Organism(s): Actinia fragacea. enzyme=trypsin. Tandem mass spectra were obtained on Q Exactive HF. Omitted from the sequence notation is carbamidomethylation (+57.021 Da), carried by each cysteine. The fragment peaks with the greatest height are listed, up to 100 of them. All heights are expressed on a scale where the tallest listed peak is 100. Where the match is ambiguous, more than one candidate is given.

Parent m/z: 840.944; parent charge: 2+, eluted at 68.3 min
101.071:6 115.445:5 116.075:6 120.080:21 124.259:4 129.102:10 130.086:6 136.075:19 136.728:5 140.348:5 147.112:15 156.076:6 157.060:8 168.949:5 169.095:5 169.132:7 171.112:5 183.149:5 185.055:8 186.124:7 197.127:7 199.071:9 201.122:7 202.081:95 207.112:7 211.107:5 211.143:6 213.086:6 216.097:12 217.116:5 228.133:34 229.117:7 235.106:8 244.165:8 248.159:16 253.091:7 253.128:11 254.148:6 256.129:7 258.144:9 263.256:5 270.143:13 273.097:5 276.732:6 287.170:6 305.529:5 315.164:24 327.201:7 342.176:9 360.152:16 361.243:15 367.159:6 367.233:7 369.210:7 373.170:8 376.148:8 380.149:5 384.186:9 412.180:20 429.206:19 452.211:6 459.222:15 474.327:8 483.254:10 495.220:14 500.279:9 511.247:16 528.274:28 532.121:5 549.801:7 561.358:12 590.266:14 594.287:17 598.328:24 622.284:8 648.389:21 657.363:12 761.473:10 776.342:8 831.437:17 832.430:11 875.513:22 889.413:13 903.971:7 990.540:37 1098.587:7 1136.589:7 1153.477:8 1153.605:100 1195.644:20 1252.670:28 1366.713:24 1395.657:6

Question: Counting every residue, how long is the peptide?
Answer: Its length is 15 residues.

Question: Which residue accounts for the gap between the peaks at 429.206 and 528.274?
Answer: gap=99.068; residue=valine (V); residue mass=99.068

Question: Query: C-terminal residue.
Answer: K (lysine).

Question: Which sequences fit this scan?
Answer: SNLNVYDNLSSILTK (almost certain)

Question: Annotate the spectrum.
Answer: 129.102 [y1-H2O], 130.086 [y1-NH3], 136.075 [imm Y], 147.112 [y1], 185.055 [b2-NH3], 201.122 [int LS], 202.081 [b2], 228.133 [int NL], 248.159 [y2], 287.170 [a3], 315.164 [b3], 327.201 [int LNV], 342.176 [int NLN], 361.243 [y3], 412.180 [b4-NH3], 429.206 [b4], 474.327 [y4], 500.279 [a5], 511.247 [b5-NH3], 528.274 [b5], 561.358 [y5], 648.389 [y6], 761.473 [y7], 832.430 [precursor-NH3++], 875.513 [y8], 990.540 [y9], 1153.605 [y10], 1252.670 [y11], 1366.713 [y12]

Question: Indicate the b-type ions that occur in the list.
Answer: b2, b3, b4 and b5.

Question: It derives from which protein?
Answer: Radial spoke head protein 4 homolog A-like (LOC116302714, A0A6P8IN16, Actinia tenebrosa), residues 31 to 45.

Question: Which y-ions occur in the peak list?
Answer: y1, y2, y3, y4, y5, y6, y7, y8, y9, y10, y11 and y12.